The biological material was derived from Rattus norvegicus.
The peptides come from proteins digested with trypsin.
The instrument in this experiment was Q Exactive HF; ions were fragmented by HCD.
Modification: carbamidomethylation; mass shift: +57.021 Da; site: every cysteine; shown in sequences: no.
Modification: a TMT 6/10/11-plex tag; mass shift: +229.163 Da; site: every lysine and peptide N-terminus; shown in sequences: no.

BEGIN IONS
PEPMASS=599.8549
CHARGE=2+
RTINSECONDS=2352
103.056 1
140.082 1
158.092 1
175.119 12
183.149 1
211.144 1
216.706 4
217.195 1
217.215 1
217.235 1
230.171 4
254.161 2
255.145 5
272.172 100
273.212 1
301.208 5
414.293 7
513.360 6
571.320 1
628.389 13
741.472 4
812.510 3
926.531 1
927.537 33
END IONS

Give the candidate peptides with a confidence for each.
ALVDLADPR, 0.99

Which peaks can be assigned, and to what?
  272.17 y2
  927.54 b7
  628.39 b4
  175.12 y1
  414.29 b2
  513.36 b3
  301.21 b1
  255.15 y2-NH3
  230.17 whole tag
  741.47 b5
  812.51 b6
  254.16 y2-H2O
  273.21 a1
  158.09 y1-NH3
  571.32 y5

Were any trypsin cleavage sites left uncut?
None present.

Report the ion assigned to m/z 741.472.
For m/z 741.472, the assignment is b5: the first 5 residues (ALVDL), charge 1+.

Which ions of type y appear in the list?
y1, y2 and y5.